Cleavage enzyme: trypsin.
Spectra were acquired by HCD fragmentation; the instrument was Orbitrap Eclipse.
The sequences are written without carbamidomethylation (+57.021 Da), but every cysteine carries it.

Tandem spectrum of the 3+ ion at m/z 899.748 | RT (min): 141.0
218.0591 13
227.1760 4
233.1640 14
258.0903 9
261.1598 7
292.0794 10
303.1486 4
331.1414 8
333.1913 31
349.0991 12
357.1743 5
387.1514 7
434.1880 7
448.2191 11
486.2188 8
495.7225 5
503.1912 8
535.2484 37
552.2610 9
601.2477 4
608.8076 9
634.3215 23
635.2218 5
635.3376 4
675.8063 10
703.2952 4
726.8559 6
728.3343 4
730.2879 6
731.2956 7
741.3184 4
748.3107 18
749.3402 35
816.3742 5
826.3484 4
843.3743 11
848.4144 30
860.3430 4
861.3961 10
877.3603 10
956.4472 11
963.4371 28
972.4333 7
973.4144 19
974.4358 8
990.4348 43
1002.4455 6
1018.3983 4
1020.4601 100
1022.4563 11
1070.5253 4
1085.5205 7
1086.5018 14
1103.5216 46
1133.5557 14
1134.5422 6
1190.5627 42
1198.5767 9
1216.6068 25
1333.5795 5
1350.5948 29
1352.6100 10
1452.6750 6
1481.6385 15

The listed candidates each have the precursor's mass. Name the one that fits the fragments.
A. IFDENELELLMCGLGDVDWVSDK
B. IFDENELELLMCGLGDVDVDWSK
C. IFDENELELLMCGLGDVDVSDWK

(C)
Per candidate, the matched b and y ions number 17 for A, 18 for B and 20 for C.

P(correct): 99%
Assignments: y9 at 1020.4601, b9 at 1103.5216, b8 at 990.4348, y11 at 1190.5627, y4 at 535.2484, y6 at 749.3402, y2 at 333.1913, y7 at 848.4144, y12 at 1350.5948, y8 at 963.4371, b10 at 1216.6068, y5 at 634.3215, b8-NH3 at 973.4144, b6 at 748.3107, y13 at 1481.6385, b9-NH3 at 1086.5018, a2 at 233.1640, y10 at 1133.5557, internal CG at 218.0591, internal MCG at 349.0991, b7-H2O at 843.3743, y3 at 448.2191, b7 at 861.3961, internal MC at 292.0794, y12²⁺ at 675.8063, internal ENEL at 486.2188, internal CGL at 331.1414, b9-H2O at 1085.5205, b6-NH3 at 731.2956, b8-H2O at 972.4333, internal GDVD at 387.1514, b2 at 261.1598, y9-H2O at 1002.4455, y12-NH3 at 1333.5795, internal NEL at 357.1743, internal LL at 227.1760, y13²⁺ at 741.3184